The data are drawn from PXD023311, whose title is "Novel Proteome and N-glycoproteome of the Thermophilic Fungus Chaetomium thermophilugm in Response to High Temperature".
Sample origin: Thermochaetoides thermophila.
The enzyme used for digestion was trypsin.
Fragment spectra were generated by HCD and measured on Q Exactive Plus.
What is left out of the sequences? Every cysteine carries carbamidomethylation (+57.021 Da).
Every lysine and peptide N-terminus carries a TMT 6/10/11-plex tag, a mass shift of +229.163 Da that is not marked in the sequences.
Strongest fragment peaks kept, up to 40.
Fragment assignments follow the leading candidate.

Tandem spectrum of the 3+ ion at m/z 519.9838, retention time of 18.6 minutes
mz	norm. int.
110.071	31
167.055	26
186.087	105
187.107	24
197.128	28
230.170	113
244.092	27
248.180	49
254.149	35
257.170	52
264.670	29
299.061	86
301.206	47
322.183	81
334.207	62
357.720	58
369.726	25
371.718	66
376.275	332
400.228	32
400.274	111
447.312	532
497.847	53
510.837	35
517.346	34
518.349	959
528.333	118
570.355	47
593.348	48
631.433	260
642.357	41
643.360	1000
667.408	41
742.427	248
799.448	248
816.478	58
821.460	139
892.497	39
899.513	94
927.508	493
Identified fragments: 376.275 (y1 +K), 447.312 (y2 +A), 518.349 (y3 +A), 631.433 (y4 +I), 301.206 (b1 +A), 400.274 (b2 +V), 528.333 (b3 +Q), 643.360 (b4 +D), 742.427 (b5 +V), 799.448 (b6 +G), 927.508 (b7 +Q), 899.513 (a7), 186.087 (GQ internal), 244.092 (QD internal), 230.170 (intact tag)
Peptide call: AVQDVGQIAAK (0.99)
Mods: only the fixed ones
Elemental formula: C63[13C]8H122N16[15N]2O20
Matched intensity: 79%
Cleavages seen: 10 of 10
Measured neutral mass: 1556.930 Da